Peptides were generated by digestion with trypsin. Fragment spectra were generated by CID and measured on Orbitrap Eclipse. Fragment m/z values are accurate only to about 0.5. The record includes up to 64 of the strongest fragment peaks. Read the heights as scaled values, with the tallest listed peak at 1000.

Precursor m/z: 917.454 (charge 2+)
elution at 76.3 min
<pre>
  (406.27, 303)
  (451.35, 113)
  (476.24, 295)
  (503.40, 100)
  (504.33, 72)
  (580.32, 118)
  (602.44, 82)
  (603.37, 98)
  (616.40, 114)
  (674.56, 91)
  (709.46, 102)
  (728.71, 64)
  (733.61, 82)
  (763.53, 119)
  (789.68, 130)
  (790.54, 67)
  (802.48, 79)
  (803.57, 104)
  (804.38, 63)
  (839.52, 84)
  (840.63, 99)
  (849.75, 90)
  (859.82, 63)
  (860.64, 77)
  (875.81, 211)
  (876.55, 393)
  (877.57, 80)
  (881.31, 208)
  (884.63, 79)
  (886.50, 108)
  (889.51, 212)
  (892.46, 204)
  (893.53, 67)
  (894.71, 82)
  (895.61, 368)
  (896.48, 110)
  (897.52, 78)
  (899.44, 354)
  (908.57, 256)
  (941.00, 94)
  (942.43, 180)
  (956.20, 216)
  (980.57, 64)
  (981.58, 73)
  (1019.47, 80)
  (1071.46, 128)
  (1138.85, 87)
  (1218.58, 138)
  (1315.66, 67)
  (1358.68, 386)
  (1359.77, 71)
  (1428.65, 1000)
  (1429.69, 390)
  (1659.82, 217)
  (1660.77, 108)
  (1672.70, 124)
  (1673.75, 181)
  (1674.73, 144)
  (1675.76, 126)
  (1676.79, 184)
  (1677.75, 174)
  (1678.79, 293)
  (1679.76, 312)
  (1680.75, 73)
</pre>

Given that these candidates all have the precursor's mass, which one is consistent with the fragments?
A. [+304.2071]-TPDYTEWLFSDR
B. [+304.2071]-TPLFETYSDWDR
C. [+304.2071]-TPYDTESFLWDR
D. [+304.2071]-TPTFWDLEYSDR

B
b and y ions matched in the spectrum: 5 for A, 12 for B, 6 for C and 5 for D.

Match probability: 99%
Annotation: 406.27 is b1+; 476.24 is y3+; 503.40 is b2+; 616.40 is b3+; 763.53 is b4+; 892.46 is b5+; 893.53 is b5+ M+1; 908.57 is parent-H2O++; 942.43 is y7+; 1071.46 is y8+; 1218.58 is y9+; 1358.68 is b9+; 1359.77 is b9+ M+1; 1428.65 is y11+; 1429.69 is y11+ M+1; 1659.82 is b11+; 1660.77 is b11+ M+1